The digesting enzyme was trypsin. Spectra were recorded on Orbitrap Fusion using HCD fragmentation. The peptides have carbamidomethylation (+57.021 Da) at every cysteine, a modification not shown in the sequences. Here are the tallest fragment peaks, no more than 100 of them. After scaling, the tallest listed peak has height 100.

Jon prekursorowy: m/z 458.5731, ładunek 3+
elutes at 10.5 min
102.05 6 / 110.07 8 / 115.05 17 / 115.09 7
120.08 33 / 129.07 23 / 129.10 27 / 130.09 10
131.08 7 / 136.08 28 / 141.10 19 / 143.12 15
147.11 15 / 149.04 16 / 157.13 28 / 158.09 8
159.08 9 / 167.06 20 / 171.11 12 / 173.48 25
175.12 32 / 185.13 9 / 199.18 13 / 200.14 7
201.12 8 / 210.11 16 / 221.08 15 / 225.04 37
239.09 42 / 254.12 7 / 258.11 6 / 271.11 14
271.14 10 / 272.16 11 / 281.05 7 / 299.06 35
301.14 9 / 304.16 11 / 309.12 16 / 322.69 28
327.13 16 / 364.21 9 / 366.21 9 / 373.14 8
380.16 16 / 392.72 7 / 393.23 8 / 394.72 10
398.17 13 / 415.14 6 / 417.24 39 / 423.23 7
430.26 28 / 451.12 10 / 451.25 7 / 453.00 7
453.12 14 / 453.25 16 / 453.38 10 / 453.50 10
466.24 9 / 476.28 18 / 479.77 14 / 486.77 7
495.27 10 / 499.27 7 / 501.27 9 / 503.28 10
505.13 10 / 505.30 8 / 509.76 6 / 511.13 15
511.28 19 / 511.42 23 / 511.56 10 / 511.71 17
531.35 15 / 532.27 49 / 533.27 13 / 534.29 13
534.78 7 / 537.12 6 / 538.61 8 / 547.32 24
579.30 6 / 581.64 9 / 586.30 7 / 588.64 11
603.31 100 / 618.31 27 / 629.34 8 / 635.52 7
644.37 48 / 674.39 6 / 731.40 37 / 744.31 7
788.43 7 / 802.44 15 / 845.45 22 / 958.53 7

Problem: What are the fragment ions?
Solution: 175.12 [y1 +R], 304.16 [y2 +E], 417.24 [y3 +L], 532.27 [y4 +D], 603.31 [y5 +A], 845.45 [y6 +K[+114.0429]], 423.23 [y6++], 958.53 [y7 +L], 479.77 [y7++], 258.11 [b2 +EQ], 158.09 [y1-NH3], 327.13 [b3-H2O], 398.17 [b4-H2O], 102.05 [a1], 272.16 [int(SAL)]

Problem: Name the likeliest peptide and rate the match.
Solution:
1. EQSALK[+114.0429]ADLER (prob. 0.99)

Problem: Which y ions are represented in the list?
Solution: y1, y2, y3, y4, y5, y6 and y7.

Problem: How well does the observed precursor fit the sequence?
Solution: The error is +2.0 ppm relative to the theoretical m/z of 458.5722.

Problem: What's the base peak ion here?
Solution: That's y5 at m/z 603.31, in other words the last 5 residues (ADLER), charge 1+.

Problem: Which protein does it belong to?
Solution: Ataxin-3 (Atxn3, Q9CVD2), residues 201 to 211.